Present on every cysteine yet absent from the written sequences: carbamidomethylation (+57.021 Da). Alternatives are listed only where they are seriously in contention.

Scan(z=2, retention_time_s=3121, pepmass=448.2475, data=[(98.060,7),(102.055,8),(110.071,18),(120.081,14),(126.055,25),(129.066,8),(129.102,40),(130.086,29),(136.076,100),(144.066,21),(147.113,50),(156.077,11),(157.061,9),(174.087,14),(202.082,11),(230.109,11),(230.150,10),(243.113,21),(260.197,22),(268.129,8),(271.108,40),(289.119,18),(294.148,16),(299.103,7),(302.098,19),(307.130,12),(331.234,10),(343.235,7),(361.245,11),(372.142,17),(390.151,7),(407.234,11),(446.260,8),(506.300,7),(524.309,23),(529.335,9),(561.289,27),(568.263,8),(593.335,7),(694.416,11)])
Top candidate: NSGIYTLK
Chance of being right: 99%
Chemical formula: C40H66N10O13 | Matched intensity: 46% | Cleavages seen: 5 of 7 | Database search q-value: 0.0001 | From protein: Hemolin (A0A8R2M820) | Position in protein: 4227-4234 | Observed mass: 894.480 Da | Stretches of unproven order: N1-S2, G3-I4
Identified fragments: 129.102 [y1-H2O] | 130.086 [y1-NH3] | 136.076 [Y immonium] | 147.113 [y1] | 174.087 [a2] | 202.082 [b2] | 260.197 [y2] | 343.235 [y3-H2O] | 361.245 [y3] | 506.300 [y4-H2O] | 524.309 [y4] | 694.416 [y6]

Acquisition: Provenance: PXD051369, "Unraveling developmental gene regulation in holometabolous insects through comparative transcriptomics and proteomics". Source organism: Bombyx mori. Recorded for this sample: material: whole animal; time: egg, freshly laid (white); stage: egg. Protein cleavage by trypsin. The measurements used Orbitrap Exploris 480 as the mass spectrometer and HCD for fragmentation.